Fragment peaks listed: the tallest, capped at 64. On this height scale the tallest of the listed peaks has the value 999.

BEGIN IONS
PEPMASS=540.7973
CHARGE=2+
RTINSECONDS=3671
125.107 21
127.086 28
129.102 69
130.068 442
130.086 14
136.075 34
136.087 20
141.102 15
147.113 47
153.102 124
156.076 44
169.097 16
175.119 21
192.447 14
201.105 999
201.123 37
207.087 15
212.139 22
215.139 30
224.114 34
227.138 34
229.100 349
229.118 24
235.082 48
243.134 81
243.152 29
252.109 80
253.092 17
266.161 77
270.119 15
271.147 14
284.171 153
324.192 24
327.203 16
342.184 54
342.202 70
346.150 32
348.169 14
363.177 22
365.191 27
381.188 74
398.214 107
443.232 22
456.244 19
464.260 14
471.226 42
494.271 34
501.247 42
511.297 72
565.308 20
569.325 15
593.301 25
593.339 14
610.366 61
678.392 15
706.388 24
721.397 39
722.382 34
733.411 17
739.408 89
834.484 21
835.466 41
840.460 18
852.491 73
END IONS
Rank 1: (+26.02)-AMIEVINHK
Match confidence: probable
Error: +0.3 ppm | Matched intensity: 71% | Bonds covered: 7 of 8 | Organism: Homo sapiens
Peak labels: 147.11: y1, 284.17: y2, 398.21: y3, 511.30: y4, 610.37: y5, 739.41: y6, 852.49: y7, 229.10: b2, 342.18: b3, 471.23: b4, 129.10: y1-H2O, 130.09: y1-NH3, 266.16: y2-H2O, 381.19: y3-NH3, 494.27: y4-NH3, 593.34: y5-NH3, 721.40: y6-H2O, 722.38: y6-NH3, 834.48: y7-H2O, 835.47: y7-NH3, 201.11: a2, 443.23: a4, 201.12: internal EV-CO, 215.14: internal IE-CO, 224.11: internal NH-CO, 229.12: internal EV, 243.13: internal IE, 252.11: internal NH, 324.19: internal IEV-H2O, 327.20: internal VIN, 342.20: internal IEV, 365.19: internal INH, 456.24: internal EVIN, 464.26: internal VINH

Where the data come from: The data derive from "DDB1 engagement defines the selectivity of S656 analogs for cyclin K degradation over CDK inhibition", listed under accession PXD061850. The sample material stems from Homo sapiens. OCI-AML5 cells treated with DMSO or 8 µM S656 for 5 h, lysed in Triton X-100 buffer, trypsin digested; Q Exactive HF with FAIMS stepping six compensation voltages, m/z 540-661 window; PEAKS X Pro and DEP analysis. Sample details: strain: OCI-AML5; material: cells. Protease used: trypsin. Acquisition: HCD on Q Exactive HF.